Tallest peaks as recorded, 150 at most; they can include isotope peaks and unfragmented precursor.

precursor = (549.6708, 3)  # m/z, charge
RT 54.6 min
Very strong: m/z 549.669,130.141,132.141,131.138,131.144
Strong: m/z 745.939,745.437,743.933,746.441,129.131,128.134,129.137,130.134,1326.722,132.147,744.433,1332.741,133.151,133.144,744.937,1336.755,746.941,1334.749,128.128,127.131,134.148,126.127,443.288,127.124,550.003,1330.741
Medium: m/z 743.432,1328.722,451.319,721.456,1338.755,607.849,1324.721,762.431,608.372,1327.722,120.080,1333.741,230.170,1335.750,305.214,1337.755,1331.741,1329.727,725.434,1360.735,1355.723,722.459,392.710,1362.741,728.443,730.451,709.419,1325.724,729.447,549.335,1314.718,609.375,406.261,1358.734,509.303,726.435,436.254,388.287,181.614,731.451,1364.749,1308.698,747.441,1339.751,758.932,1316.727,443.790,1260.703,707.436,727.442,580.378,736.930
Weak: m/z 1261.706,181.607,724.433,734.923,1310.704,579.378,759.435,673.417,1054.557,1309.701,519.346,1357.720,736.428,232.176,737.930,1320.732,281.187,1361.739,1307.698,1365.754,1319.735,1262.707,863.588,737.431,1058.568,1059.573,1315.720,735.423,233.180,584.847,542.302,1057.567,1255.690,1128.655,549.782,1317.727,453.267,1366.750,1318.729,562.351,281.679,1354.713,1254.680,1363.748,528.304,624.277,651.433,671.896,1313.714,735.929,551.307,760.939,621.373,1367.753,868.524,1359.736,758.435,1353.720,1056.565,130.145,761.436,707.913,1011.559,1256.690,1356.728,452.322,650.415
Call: not identified
Precursor neutral mass: 1645.991 Da

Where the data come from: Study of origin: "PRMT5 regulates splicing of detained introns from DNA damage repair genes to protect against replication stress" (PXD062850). Sample species: Homo sapiens. Experimental condition: material: Merkel cell carcinoma cells. Digest: trypsin. Mass spectrometer Orbitrap Eclipse, fragmentation HCD.